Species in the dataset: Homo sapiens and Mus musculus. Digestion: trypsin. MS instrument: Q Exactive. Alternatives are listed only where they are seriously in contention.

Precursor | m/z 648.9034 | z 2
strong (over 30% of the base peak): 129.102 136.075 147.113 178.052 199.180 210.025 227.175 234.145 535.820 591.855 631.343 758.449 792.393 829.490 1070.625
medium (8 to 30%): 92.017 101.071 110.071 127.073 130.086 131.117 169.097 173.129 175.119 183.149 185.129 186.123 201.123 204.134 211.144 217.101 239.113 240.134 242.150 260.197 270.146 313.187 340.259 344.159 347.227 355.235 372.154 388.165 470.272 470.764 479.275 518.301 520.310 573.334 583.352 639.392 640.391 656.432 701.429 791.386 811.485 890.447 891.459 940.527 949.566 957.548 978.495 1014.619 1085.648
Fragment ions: 147.113: y1 +K; 204.134: y2 +G; 573.334: y6; 701.429: y7 +K; 758.449: y8 +G; 829.490: y9 +A; 957.548: y10 +Q; 479.275: y10++; 1070.625: y11 +L; 535.820: y11++; 227.175: b2 +LL; 340.259: b3 +L; 129.102: y1-H2O; 130.086: y1-NH3; 186.123: y2-H2O; 940.527: y10-NH3; 470.764: y10-NH3++; 199.180: a2; 640.391: p-NH3++; 242.150: internal AGL; 313.187: internal LQA; 355.235: internal LLQ; 101.071: Imm-Q
Candidates:
- LLLQAGKAGLQGK | 99%
Formula: C58H105N17O16 | Theoretical neutral mass: 1295.7925 Da | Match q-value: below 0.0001 | Observed mass: 1295.792 Da